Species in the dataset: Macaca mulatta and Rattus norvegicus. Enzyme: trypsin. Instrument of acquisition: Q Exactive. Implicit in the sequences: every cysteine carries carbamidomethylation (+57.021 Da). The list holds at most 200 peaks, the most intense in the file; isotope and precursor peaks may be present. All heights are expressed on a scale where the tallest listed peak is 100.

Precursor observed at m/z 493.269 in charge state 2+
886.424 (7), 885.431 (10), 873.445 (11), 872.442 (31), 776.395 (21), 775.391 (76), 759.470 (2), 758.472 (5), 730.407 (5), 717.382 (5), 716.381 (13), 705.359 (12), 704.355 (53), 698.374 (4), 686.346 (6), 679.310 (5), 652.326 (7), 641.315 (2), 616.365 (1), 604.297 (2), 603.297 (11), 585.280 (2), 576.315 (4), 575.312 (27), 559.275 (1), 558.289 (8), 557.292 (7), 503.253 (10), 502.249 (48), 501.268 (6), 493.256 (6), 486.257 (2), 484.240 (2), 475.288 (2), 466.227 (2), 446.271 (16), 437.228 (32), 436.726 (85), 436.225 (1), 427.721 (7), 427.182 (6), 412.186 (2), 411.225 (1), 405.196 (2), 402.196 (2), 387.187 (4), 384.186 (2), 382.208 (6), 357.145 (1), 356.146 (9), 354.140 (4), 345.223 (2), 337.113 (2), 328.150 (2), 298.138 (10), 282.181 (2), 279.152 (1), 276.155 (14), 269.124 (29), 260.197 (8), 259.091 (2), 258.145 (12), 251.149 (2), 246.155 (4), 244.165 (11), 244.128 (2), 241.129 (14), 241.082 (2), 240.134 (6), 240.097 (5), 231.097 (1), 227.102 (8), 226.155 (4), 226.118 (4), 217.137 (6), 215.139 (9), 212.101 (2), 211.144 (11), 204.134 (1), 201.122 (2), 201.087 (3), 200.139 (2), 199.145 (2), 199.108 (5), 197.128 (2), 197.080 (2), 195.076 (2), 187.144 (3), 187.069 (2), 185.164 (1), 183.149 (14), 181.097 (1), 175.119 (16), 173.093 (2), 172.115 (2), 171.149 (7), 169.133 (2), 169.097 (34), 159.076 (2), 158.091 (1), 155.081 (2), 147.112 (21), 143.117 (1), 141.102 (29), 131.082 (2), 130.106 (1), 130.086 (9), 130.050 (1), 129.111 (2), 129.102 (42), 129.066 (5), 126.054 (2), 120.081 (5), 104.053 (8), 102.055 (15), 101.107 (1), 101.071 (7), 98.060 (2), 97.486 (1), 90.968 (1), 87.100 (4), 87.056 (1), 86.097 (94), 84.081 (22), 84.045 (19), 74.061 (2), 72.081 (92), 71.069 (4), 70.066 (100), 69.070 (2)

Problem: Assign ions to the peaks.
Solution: Imm-P = 70.066, Imm-P isotope = 71.069, Imm-V = 72.081, Imm-T = 74.061, Imm-E-H2O = 84.045, Imm-L/I = 86.097, Imm-L/I isotope = 87.100, Imm-E = 102.055, internal PA-CO = 141.102, y1-NH3+ = 158.091, internal PA = 169.097, internal AE-CO = 173.093, y1+ = 175.119, a2+ = 183.149, internal AE = 201.087, internal TV = 201.122, b2+ = 211.144, internal ET = 231.097, internal EE-H2O = 241.082, y2+ = 246.155, internal EE = 259.091, y5-H2O++ = 279.152, b3+ = 282.181, internal PAE = 298.138, y3+ = 345.223, b4+ = 411.225, internal PAEE = 427.182, y8-H2O++ = 427.721, y8++ = 436.726, y8++ isotope = 437.228, y4+ = 446.271, y5-NH3+ = 558.289, y5+ = 575.312, y5+ isotope = 576.315, b6+ = 641.315, y6-H2O+ = 686.346, y6+ = 704.355, y6+ isotope = 705.359, y7+ = 775.391, y7+ isotope = 776.395, y8+ = 872.442, y8+ isotope = 873.445

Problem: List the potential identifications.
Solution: {"IPAEETVAR": "very high"}

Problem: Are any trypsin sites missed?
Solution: It has none.